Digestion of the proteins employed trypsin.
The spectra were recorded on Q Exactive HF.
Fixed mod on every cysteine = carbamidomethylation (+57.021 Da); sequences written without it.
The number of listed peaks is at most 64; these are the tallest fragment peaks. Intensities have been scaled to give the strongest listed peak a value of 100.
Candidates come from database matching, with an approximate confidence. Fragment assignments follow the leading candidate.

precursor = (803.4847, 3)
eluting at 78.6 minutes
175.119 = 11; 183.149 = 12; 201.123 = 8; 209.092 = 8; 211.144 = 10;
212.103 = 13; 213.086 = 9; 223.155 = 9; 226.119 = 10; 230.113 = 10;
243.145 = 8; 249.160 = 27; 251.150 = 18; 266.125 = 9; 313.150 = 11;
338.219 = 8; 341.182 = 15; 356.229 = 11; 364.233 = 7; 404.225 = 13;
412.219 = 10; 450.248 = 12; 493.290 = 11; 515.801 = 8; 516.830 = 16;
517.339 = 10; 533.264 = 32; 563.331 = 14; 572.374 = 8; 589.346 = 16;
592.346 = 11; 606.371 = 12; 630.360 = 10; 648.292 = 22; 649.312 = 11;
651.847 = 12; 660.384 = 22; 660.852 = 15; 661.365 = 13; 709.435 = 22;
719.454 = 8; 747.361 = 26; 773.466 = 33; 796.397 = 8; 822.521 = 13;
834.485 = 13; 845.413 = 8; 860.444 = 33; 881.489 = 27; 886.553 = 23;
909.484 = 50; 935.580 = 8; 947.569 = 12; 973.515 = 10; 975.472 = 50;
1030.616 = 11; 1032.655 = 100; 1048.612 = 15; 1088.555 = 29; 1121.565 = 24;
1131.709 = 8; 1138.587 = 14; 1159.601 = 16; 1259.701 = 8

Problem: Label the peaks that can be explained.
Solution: y5 (572.374), y6 (709.435), y7 (822.521), y9 (1032.655), y9 2+ (516.830), y10 (1131.709), b2 (243.145), b3 (356.229), b4 (493.290), b5 (606.371), b6 (719.454), b7 (834.485), b8 (947.569), b9 (1048.612), b2-NH3 (226.119), b3-H2O (338.219), b5-NH3 (589.346), b9-H2O (1030.616), b9-H2O 2+ (515.801), b11-H2O (1259.701), b11-H2O 2+ (630.360), IHI internal (364.233), LHQA internal (450.248), PLLHQA internal (660.384)

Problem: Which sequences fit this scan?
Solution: NKIHILDLTQTVPLLHQALLK - 0.99
Probable co-eluting peptide: YITDRFLPDKAIDLVDEAASR (3+, m/z 803.42): y1 (175.119), y4 (404.225), y5 (533.264), y6 (648.292), y7 (747.361), b6 (796.397), y8 (860.444), b7 (909.484), y9 (975.472), y10 (1088.555), b9 (1121.565), y11 (1159.601)